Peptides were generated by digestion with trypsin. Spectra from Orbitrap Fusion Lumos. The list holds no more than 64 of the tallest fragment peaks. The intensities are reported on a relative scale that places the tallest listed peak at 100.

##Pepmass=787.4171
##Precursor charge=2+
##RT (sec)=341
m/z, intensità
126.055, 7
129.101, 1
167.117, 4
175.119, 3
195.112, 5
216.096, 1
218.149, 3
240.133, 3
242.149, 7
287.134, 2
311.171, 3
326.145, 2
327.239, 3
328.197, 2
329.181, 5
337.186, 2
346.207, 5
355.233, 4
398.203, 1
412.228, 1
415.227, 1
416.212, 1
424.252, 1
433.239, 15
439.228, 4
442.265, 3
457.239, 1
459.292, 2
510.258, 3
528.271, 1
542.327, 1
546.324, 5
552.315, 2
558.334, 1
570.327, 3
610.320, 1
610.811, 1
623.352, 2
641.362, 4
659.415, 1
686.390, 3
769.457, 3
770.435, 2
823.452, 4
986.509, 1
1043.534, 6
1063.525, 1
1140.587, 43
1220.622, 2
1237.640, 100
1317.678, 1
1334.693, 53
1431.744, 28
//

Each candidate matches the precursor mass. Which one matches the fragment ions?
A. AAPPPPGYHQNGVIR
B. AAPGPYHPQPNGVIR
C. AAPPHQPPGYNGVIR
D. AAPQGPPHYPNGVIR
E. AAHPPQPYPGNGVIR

The answer is A, AAPPPPGYHQNGVIR. b and y ions that find a matching peak: 13 for A, 5 for B, 7 for C, 5 for D and 3 for E.

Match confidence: very high
Ions assigned: 167.117: internal-PP-CO, 175.119: y1, 195.112: internal-PP, 240.133: b3, 337.186: b4, 412.228: y7++, 558.334: y5, 610.811: y11-NH3++, 686.390: y6, 823.452: y7, 986.509: y8, 1043.534: y9, 1140.587: y10, 1220.622: y11-NH3, 1237.640: y11, 1334.693: y12, 1431.744: y13